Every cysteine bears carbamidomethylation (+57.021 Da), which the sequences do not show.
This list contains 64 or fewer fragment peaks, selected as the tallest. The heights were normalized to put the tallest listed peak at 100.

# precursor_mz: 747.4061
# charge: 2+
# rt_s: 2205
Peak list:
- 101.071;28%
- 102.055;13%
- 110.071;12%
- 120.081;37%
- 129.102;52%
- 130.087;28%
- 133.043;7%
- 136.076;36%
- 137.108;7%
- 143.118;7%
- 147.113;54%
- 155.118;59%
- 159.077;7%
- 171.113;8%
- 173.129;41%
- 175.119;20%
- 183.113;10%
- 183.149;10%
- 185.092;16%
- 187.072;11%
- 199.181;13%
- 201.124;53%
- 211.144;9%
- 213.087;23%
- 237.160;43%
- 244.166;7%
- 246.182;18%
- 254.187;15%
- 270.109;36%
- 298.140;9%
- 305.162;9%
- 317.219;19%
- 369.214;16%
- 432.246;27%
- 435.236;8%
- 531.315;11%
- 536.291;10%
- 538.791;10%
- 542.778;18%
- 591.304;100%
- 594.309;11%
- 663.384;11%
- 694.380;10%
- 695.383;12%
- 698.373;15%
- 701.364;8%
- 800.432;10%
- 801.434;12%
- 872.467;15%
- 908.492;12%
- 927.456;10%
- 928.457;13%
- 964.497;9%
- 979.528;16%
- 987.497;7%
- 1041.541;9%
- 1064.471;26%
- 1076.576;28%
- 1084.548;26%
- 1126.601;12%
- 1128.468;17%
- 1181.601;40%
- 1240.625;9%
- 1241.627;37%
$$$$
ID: (+26)-VKDFANVYVDAVK
ID confidence: 85%
Not ruled out: other (prob. 15%)
Intensity explained: 30%; Source protein: Apolipoprotein A-I (Apoa1, Q00623); Position in protein: 34-46; Organism: Mus musculus
Identified fragments: immonium F 120.081 | y1-H2O 129.102 | y1-NH3 130.087 | immonium Y 136.076 | y1 147.113 | b2-NH3 237.160 | y2 246.182 | b2 254.187 | y3 317.219 | b3 369.214 | y4 432.246 | y5 531.315 | y6 694.380 | b6 701.364 | b7 800.432 | y11 1240.625

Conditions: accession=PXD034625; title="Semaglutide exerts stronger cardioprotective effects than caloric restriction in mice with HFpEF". Sample species: Mus musculus. Sample conditions: material: blood plasma. Proteins were proteolysed with trypsin. Peptide fragmentation: HCD.